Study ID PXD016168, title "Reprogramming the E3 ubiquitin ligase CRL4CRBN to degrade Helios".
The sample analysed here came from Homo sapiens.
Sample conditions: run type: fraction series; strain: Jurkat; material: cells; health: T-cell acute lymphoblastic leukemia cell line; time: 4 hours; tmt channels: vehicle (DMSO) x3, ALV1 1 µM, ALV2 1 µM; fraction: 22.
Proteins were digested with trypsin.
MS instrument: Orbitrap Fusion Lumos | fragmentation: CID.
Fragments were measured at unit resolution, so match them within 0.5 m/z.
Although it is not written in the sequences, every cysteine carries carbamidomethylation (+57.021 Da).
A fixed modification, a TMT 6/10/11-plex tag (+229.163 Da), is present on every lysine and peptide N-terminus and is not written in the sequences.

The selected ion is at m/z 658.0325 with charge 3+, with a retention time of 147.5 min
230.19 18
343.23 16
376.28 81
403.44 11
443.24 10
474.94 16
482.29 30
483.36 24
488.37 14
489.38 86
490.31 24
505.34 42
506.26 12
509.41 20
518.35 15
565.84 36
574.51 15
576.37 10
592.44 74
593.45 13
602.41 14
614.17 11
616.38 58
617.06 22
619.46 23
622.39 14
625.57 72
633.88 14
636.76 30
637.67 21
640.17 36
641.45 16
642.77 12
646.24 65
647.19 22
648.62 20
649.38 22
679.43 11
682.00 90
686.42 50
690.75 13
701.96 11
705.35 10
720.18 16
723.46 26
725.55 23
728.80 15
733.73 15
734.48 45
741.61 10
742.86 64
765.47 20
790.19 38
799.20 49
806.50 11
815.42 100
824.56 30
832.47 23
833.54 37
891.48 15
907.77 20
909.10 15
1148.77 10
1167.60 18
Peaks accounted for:
376.28 → y1 +K
505.34 → y2 +E
592.44 → y3 +S
723.46 → y4 +M
824.56 → y5 +T
633.88 → y10^2+
815.42 → y13^2+ +YSL
343.23 → b1 +L
891.48 → b6
474.94 → b7^2+ +G
518.35 → b8^2+ +S
1148.77 → b9 +L
625.57 → b10^2+ +T
799.20 → b13^2+ +MSE
509.41 → b8-18^2+
565.84 → b9-18^2+
616.38 → b10-18^2+
790.19 → b13-18^2+
488.37 → b2-18 or y2-17
690.75 → y11^2+ or b11^2+
806.50 → y5-18 or y13-18^2+
506.26 → y2 13C
What it could be:
- LYSLNAGSLTMSEK (99%)
Modifications: only the fixed ones | Precursor mass error: +0.2 ppm | Intensity explained: 42% | Bonds covered: 10 of 13 | Protein: UTP--glucose-1-phosphate uridylyltransferase (UGP2, Q16851) | Location: 408-421 | Taxon: Homo sapiens | Precursor neutral mass: 1971.076 Da | Order not fixed by the main ion series: Y2-L4, N5-A6